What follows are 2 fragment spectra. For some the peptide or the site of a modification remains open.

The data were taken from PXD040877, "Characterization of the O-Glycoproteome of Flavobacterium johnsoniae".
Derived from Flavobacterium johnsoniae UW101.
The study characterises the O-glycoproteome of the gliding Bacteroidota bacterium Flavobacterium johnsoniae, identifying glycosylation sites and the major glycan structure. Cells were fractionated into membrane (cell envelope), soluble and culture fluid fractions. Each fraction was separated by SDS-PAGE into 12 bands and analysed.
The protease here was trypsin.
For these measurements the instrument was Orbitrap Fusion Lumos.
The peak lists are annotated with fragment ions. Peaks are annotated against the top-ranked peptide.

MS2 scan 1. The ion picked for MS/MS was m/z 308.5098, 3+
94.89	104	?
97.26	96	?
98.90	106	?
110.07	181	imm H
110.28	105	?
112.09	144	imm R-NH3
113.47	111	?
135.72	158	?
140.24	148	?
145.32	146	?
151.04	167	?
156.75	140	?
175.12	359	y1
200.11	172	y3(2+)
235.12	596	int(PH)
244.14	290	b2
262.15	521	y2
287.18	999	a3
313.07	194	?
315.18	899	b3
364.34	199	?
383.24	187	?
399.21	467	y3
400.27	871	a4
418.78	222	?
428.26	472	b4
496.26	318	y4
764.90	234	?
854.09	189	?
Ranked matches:
#1 RSALPHSR	near certain

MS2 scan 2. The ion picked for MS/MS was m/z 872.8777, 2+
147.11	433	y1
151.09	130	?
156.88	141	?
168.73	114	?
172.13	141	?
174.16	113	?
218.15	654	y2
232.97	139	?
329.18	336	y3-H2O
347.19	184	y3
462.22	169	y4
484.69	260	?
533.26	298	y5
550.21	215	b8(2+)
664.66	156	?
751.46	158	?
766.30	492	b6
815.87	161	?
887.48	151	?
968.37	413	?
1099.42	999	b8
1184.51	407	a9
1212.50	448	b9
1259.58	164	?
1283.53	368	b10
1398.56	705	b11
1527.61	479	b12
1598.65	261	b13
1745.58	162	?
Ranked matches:
#1 DSERDYWM(ox)IADEAK	likely
#2 DSERDYW(ox)MIADEAK	long shot
The site of the modification is ambiguous.